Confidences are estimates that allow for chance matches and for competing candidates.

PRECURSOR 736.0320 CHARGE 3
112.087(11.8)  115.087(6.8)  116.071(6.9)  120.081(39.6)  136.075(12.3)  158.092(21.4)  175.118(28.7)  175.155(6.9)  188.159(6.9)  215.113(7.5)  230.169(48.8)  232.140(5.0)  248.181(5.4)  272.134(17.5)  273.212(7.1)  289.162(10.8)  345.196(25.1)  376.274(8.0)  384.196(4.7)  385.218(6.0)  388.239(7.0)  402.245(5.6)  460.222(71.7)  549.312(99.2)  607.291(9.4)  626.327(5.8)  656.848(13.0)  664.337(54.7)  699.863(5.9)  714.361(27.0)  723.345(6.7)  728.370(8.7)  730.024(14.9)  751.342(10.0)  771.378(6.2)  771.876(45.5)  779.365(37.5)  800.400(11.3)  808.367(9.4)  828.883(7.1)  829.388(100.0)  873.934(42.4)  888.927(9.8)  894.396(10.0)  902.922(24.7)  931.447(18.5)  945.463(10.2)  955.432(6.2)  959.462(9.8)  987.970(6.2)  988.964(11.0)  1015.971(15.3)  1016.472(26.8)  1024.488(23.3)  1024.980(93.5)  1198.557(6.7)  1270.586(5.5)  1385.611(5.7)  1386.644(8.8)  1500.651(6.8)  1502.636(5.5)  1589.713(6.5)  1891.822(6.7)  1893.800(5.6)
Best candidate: [+229.1629]-DDFGSGFK[+229.1629]DDDFLGGR
Estimated probability: 0.99
Other candidates: none
Mods: a TMT 6/10/11-plex tag on the N-terminus and a TMT 6/10/11-plex tag on K8
Chemical formula: C92[13C]8H146N22[15N]2O32
Explained intensity: 72%
Bond coverage: 14 of 15
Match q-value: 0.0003
Protein: Eukaryotic translation initiation factor 4H (EIF4H, A0A8V1ANP9)
Location: 189-204
Taxon: Gallus gallus
Neutral mass: 2205.074 Da
Interpreted peaks:
112.087(11.8)[immonium R-NH3]  115.087(6.8)[none]  116.071(6.9)[none]  120.081(39.6)[immonium F]  136.075(12.3)[none]  158.092(21.4)[y(1)-NH3]  175.118(28.7)[y(1)]  175.155(6.9)[none]  188.159(6.9)[none]  215.113(7.5)[y(2)-NH3]  230.169(48.8)[cleaved tag]  232.140(5.0)[y(2)]  248.181(5.4)[none]  272.134(17.5)[y(3)-NH3]  273.212(7.1)[none]  289.162(10.8)[y(3)]  345.196(25.1)[b(1)]  376.274(8.0)[none]  384.196(4.7)[none]  385.218(6.0)[y(4)-NH3]  388.239(7.0)[none]  402.245(5.6)[y(4)]  460.222(71.7)[b(2)]  549.312(99.2)[y(5)]  607.291(9.4)[b(3)]  626.327(5.8)[y(9)++]  656.848(13.0)[b(8)++]  664.337(54.7)[y(6)]  699.863(5.9)[y(10)++]  714.361(27.0)[b(9)++]  723.345(6.7)[a(5)]  728.370(8.7)[y(11)++]  730.024(14.9)[prec-H2O+++]  751.342(10.0)[b(5)]  771.378(6.2)[none]  771.876(45.5)[b(10)++]  779.365(37.5)[y(7)]  800.400(11.3)[y(13)++]  808.367(9.4)[b(6)]  828.883(7.1)[none]  829.388(100.0)[b(11)++]  873.934(42.4)[y(14)++]  888.927(9.8)[none]  894.396(10.0)[y(8)]  902.922(24.7)[b(12)++]  931.447(18.5)[y(15)++]  945.463(10.2)[none]  955.432(6.2)[b(7)]  959.462(9.8)[b(13)++]  987.970(6.2)[b(14)++]  988.964(11.0)[none]  1015.971(15.3)[none]  1016.472(26.8)[none]  1024.488(23.3)[none]  1024.980(93.5)[none]  1198.557(6.7)[none]  1270.586(5.5)[none]  1385.611(5.7)[none]  1386.644(8.8)[none]  1500.651(6.8)[none]  1502.636(5.5)[none]  1589.713(6.5)[none]  1891.822(6.7)[none]  1893.800(5.6)[none]

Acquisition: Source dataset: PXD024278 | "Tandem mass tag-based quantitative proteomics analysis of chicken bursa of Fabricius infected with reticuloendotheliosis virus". The sample is from Gallus gallus. The proteins underwent trypsin digestion. The spectra come from Q Exactive Plus, and fragmentation was by HCD.